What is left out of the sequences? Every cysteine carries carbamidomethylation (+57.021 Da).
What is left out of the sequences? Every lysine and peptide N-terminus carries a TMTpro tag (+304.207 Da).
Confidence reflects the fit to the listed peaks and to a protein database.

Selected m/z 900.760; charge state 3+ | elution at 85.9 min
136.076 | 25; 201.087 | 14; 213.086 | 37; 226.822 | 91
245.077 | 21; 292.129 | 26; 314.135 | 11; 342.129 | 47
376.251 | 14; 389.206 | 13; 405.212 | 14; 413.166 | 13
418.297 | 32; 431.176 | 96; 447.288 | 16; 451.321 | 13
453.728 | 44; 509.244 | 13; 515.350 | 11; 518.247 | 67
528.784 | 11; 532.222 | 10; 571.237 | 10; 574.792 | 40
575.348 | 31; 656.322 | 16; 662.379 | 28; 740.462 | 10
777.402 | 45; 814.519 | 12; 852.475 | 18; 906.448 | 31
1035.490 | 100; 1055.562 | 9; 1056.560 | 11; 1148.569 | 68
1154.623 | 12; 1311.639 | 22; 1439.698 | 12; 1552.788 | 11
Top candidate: AAQSDEELYQIITDTEGTPDEA
Match probability: 0.99
Close rivals: -
Modified residues: only the fixed ones
Elemental formula: C108[13C]7H179N25[15N]2O47
Calculated monoisotopic mass: 2699.2622 Da
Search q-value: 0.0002
Neutral mass: 2699.258 Da
Stretches of unproven order: I12-G17, P19-A22
Fragment annotation: [(136.076, "Imm-Y"), (201.087, "y2-H2O"), (213.086, "internal-PD"), (245.077, "internal-DE"), (292.129, "internal-YQ"), (314.135, "internal-TPD"), (342.129, "internal-PDE"), (376.251, "b1"), (405.212, "internal-LYQ"), (413.166, "y4-H2O"), (431.176, "y4"), (447.288, "b2"), (532.222, "y5"), (571.237, "y6-H2O"), (575.348, "b3"), (662.379, "b4"), (777.402, "b5"), (906.448, "b6"), (1035.490, "b7"), (1148.569, "b8"), (1311.639, "b9"), (1439.698, "b10"), (1552.788, "b11")]

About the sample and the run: The proteins were cleaved with trypsin. Instrument | Orbitrap Fusion Lumos.